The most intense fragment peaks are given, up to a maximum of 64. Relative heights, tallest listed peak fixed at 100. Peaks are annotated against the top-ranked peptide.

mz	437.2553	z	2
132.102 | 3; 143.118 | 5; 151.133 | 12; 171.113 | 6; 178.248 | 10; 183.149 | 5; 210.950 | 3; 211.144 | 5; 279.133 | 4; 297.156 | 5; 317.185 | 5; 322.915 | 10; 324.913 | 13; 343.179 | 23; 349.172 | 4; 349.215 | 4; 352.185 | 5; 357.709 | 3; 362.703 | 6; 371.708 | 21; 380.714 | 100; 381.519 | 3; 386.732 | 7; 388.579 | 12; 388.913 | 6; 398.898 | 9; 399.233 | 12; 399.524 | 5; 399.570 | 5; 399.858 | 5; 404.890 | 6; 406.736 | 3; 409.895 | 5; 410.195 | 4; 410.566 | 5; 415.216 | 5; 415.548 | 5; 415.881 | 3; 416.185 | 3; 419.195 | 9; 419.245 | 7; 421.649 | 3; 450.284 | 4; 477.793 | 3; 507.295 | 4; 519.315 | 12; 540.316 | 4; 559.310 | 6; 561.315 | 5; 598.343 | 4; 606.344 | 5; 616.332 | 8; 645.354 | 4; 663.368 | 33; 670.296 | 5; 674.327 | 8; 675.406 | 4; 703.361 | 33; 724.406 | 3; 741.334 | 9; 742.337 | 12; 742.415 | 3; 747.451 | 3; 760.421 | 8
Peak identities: 132.102 = y1, 519.315 = y5, 606.344 = y6, 663.368 = y7, 760.421 = y8, 380.714 = y8++, 211.144 = b2, 540.316 = b6, 742.415 = b8, 371.708 = b8++, 645.354 = y7-H2O, 724.406 = b8-H2O, 362.703 = b8-H2O++, 183.149 = a2
Top hit: LPGSGKTTL (confidence 99%)
Precursor error: -0.8 ppm | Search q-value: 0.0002

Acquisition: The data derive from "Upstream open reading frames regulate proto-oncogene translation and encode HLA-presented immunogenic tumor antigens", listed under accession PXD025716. Species of origin: Homo sapiens. The sample: material: CD34-enriched hematopoietic progenitor cells from mobilized blood; clinical group: benign (no hematological malignancy); extract: HLA class I peptides (W6/32 immunoaffinity); method: nano-LC-MS/MS, Orbitrap Fusion Lumos, CID, positive. Protease digestion: not performed. Spectra were acquired by CID fragmentation.